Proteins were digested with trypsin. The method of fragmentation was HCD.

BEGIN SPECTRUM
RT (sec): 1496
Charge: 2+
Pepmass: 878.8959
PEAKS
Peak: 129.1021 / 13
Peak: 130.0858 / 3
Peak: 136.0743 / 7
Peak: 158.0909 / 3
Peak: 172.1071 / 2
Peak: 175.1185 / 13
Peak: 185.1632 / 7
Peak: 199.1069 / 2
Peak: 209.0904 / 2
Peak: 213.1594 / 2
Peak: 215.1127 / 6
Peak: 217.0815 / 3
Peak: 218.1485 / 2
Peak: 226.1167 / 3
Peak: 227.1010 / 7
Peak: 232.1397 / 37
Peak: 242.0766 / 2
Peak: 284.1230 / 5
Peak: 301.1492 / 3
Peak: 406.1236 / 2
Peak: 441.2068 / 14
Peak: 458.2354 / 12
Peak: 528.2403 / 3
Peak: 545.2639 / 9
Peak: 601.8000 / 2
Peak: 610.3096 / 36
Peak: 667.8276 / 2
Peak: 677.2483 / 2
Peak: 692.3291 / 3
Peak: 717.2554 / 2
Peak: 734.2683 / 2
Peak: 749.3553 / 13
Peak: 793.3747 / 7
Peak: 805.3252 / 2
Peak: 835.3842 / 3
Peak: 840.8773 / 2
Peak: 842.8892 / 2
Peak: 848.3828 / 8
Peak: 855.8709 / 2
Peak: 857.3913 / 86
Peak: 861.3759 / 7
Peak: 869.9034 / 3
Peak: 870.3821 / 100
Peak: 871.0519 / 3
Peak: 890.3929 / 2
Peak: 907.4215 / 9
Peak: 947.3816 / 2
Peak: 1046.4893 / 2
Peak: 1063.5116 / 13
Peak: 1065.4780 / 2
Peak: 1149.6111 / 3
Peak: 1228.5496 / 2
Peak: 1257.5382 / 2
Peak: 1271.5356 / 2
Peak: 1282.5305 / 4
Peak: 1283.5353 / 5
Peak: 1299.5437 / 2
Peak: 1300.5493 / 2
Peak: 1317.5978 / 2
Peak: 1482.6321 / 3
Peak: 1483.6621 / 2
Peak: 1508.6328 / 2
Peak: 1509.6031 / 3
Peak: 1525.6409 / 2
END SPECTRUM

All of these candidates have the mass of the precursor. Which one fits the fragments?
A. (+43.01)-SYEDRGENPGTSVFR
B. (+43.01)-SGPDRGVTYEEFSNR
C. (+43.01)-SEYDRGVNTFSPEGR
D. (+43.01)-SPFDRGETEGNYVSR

The answer is C. Ion matches (b and y): 4 for A, 1 for B, 13 for C and 1 for D.

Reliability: 0.99
Peaks accounted for: precursor-NH3^2 (870.3821); y2 (232.1397); y11^2 (610.3096); y4-NH3 (441.2068); y1 (175.1185); y10 (1063.5116); y13^2 (749.3553); y4 (458.2354); y5 (545.2639); y8 (907.4215); Y immonium (136.0743); internal PE (227.1010); y7 (793.3747); y2-NH3 (215.1127); internal PEG (284.1230); b11-NH3 iso1 (1283.5353); b11-NH3 (1282.5305); y1-NH3 (158.0909); y6 (692.3291); precursor-H2O^2 (869.9034); y5-NH3 (528.2403); b13 (1525.6409); b13-NH3 (1508.6328); b11 iso1 (1300.5493); b2-H2O (242.0766); y10-NH3 (1046.4893); b11 (1299.5437); y12-NH3 (1317.5978); y8-NH3 (890.3929); b6-NH3 (734.2683); y11-NH3^2 (601.8000); internal PE-CO (199.1069); b8-NH3 (947.3816); b5-NH3 (677.2483); internal PE-H2O (209.0904); y12^2 (667.8276)